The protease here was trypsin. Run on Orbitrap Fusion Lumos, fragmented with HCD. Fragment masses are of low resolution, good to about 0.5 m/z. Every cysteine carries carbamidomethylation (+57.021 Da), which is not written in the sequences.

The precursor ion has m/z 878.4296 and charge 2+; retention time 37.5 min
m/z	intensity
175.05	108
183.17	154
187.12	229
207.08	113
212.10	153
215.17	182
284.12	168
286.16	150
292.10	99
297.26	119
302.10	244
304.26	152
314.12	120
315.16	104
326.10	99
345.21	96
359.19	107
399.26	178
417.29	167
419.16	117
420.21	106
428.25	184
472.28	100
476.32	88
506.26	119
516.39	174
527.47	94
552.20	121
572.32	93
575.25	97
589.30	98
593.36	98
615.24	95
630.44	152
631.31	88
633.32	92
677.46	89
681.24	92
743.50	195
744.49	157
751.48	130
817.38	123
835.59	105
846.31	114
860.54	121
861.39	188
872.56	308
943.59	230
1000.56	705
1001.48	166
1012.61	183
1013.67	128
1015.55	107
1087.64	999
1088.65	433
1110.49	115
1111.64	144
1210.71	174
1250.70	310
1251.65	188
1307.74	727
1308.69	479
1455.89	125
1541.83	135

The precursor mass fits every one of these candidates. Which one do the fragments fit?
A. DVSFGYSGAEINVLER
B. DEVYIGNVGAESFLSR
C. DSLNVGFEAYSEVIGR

Chosen: A (DVSFGYSGAEINVLER). Per candidate, the matched b and y ions number 18 for A, 2 for B and 2 for C.

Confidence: 99%
Labelled peaks:
mz,ion
175.05,y1+
187.12,a2+
215.17,b2+
284.12,b3-H2O+
302.10,b3+
304.26,y2+
399.26,y3-H2O+
417.29,y3+
472.28,y8++
506.26,b5+
516.39,y4+
630.44,y5+
743.50,y6+
872.56,y7+
943.59,y8+
1000.56,y9+
1001.48,y9+ 13C
1087.64,y10+
1088.65,y10+ 13C
1250.70,y11+
1251.65,y11+ 13C
1307.74,y12+
1308.69,y12+ 13C
1541.83,y14+